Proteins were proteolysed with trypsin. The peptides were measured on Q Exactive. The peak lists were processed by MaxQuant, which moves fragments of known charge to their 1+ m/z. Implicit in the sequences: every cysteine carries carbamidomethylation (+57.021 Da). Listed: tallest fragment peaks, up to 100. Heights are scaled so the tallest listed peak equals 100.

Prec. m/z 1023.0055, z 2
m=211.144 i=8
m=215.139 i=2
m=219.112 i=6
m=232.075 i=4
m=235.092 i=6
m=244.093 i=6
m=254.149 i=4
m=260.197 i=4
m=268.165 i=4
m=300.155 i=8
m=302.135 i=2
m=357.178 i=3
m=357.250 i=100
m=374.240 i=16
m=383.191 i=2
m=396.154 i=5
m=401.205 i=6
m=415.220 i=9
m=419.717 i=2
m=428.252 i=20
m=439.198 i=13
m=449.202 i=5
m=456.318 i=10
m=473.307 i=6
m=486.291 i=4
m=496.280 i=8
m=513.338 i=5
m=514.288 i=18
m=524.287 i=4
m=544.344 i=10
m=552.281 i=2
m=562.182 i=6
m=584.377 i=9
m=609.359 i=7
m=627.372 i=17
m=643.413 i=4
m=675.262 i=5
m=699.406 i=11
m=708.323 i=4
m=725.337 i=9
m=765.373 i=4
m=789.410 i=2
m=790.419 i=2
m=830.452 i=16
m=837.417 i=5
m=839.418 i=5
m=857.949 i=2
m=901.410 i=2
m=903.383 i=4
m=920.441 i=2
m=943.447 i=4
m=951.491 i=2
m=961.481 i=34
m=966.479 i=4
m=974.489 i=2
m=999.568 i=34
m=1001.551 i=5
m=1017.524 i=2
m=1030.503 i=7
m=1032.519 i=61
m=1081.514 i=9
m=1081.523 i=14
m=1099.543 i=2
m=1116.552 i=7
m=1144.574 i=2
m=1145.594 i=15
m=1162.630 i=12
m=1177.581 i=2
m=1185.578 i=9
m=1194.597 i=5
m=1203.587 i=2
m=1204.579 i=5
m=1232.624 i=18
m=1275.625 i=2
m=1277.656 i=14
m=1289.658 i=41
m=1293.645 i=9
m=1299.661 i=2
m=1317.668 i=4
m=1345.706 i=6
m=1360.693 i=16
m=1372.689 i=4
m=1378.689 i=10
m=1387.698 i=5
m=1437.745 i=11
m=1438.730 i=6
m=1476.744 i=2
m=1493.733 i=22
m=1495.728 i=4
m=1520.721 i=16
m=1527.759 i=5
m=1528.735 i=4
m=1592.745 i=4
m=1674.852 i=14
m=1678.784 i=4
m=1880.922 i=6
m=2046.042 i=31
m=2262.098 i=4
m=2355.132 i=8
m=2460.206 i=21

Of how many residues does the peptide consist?
Its length is 19 residues.

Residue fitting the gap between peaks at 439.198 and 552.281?
The spacing of 113.083 matches leucine or isoleucine (L/I), whose residue mass is 113.084.

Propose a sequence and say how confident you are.
AFYGIDTDYPCVVAVGLGK (98%)

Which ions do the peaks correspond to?
219.112: b2 | 374.240: y4 | 439.198: b4 | 473.307: y5 | 524.287: a5 | 544.344: y6 | 552.281: b5 | 643.413: y7 | 999.568: y10 | 1145.594: y11-NH3 | 1162.630: y11 | 1277.656: y12 | 1360.693: y13-H2O | 1378.689: y13 | 1493.733: y14

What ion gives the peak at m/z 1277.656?
At m/z 1277.656 the ion is y12, which denotes the last 12 residues (DYPCVVAVGLGK), charge 1+.

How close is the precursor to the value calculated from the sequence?
We calculate m/z 1023.0061, so the error is -0.5 ppm.

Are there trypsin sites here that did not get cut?
Count: 0.